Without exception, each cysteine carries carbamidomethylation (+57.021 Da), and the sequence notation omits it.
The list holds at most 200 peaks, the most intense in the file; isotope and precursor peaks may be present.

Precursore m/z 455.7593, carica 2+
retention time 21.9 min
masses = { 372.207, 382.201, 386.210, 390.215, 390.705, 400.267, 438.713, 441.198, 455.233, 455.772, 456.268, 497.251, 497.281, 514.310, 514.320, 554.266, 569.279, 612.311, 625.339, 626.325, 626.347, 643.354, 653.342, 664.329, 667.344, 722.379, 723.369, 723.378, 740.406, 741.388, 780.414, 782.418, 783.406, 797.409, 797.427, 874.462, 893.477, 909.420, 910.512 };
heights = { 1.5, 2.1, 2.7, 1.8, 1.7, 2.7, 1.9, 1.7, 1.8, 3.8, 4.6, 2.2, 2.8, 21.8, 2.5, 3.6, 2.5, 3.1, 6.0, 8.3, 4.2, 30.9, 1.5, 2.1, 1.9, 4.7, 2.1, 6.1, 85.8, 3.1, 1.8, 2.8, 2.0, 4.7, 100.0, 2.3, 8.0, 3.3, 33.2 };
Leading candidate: LGPENRPK (very high, 99%)
Modified residues: none
Formula: C39H67N13O12
Monoisotopic mass: 909.5032 Da
Error: +0.9 ppm
Bonds covered: 5 of 7
Measured neutral mass: 909.504 Da
Order not shown by the fragments: R6-K8
Peak annotations: y7 = 797.427 | y6 = 740.406 | prec = 910.512 | y5 = 643.354 | y4 = 514.310 | y5-NH3 = 626.325 | y6-NH3 = 723.378 | y5-H2O = 625.339 | y5-H2O M+1 = 626.347 | y4-NH3 = 497.281 | y3 = 400.267 | y7-H2O²⁺ = 390.215 | y7-NH3²⁺ = 390.705

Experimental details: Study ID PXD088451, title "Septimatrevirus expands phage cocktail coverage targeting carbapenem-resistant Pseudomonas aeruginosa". Proteins were digested with trypsin. Recorded on timsTOF HT.